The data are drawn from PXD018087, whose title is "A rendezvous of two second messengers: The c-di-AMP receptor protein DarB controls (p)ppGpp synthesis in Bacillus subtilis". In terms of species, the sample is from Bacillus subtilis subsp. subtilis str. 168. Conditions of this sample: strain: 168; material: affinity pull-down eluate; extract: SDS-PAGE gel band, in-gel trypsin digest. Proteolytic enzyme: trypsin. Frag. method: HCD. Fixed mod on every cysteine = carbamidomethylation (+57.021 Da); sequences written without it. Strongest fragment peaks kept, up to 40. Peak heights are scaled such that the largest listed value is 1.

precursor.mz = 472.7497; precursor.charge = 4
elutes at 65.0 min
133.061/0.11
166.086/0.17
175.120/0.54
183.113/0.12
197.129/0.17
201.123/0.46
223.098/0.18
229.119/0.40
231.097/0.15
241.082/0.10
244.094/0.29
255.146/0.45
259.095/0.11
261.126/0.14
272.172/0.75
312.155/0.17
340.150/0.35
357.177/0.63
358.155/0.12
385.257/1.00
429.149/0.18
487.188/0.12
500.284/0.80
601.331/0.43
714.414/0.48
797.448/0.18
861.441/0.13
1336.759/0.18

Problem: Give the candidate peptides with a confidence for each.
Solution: LDQITVEEVM[+15.9949]LTDIPR [confident, 99%]

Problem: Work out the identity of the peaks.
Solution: 175.120 (y1) | 201.123 (a2) | 229.119 (b2) | 231.097 (int. EE-CO) | 241.082 (int. EE-H2O) | 244.094 (int. DQ) | 255.146 (y2-NH3) | 259.095 (int. EE) | 261.126 (int. M[+15.9949]L) | 272.172 (y2) | 340.150 (b3-NH3) | 357.177 (b3) | 385.257 (y3) | 500.284 (y4) | 601.331 (y5) | 714.414 (y6) | 797.448 (y7-CH4SO)

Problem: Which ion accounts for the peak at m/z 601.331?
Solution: Ion: y5. m/z: 601.331. Corresponds to the last 5 residues (TDIPR), charge 1+.